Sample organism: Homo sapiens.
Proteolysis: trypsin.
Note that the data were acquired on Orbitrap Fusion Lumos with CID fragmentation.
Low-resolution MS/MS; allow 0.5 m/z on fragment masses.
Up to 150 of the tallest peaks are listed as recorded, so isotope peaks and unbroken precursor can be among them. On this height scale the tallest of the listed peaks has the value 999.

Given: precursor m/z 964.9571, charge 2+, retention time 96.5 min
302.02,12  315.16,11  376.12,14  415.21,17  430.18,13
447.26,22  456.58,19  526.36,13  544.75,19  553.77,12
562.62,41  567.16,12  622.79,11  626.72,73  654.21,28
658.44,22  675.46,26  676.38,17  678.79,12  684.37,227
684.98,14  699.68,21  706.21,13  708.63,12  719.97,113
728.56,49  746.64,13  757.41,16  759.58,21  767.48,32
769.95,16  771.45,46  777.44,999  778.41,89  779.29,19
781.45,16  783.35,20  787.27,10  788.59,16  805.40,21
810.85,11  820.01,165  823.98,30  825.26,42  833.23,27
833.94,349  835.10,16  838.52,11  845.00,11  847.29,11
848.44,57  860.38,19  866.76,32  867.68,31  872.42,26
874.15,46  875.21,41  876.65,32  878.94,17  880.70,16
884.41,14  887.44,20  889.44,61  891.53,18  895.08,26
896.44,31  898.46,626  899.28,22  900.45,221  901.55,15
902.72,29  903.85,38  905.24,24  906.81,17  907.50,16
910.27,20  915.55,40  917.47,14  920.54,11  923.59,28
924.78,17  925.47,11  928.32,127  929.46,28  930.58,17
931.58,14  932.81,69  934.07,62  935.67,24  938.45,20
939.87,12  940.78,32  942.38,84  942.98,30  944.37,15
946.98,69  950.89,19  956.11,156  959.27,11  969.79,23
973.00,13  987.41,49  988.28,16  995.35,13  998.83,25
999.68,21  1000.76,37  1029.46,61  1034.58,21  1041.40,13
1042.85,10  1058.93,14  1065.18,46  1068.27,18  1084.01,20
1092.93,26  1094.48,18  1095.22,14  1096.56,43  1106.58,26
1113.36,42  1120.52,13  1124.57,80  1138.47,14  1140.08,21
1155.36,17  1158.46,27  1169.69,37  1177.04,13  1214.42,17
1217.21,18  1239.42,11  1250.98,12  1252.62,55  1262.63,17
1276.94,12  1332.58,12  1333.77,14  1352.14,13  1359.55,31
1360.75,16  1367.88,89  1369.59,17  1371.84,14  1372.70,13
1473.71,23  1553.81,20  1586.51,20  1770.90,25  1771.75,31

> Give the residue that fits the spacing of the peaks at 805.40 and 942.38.
With a residue mass of 137.06, histidine (H) matches the gap of 136.98.

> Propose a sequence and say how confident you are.
#1 [TMT6plex]-IEWLESHQDADIED (secure, 99%)

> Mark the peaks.
b3 (658.44); b9++ (684.37); b10++ (719.97); b4 (771.45); b11++ (777.44); y7 (805.40); b12++ (833.94); a5 (872.42); b13++ (898.46); b5 (900.45); b5 isotope (901.55); y8 (942.38); parent-H2O++ (956.11); b6 (987.41); b6 isotope (988.28); y9 (1029.46); a7 (1096.56); b7-H2O (1106.58); b7 (1124.57); y10 (1158.46); b8 (1252.62)

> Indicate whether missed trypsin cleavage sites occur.
Zero.

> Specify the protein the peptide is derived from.
Endoplasmic reticulum chaperone BiP (HSPA5, P11021), residues 602 to 615.

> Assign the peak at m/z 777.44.
The peak at m/z 777.44 is b11++: the first 11 residues (IEWLESHQDAD), charge 2+.